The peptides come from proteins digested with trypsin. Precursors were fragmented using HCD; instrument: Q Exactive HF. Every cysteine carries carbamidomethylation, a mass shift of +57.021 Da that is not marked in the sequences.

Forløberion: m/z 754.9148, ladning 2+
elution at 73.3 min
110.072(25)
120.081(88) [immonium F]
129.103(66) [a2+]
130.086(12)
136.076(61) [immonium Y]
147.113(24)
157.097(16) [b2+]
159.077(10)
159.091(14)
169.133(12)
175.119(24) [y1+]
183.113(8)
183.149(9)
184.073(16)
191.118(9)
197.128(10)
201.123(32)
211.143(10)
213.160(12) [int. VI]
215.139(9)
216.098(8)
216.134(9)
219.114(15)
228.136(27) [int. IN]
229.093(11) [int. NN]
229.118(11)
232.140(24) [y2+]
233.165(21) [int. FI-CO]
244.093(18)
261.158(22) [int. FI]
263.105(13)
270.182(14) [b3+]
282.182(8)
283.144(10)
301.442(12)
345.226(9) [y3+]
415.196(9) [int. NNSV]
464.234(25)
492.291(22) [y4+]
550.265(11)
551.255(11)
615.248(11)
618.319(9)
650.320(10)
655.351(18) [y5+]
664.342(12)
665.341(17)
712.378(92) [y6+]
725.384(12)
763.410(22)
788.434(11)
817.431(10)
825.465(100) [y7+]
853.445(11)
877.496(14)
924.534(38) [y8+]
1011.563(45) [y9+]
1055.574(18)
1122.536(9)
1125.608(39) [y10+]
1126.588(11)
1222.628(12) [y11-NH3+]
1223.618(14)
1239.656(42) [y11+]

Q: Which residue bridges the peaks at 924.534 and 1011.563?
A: They sit 87.029 apart, and that matches serine (S) (residue mass 87.032).

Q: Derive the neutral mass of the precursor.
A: 1507.815 Da, obtained as 2 × (m/z − 1.00728).

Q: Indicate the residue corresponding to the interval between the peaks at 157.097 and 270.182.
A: gap=113.085; residue=leucine or isoleucine (L/I); residue mass=113.084

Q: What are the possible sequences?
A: GVINNSVLGYFIGR, 99%

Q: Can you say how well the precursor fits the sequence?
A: Expected m/z 754.9146; deviation +0.2 ppm.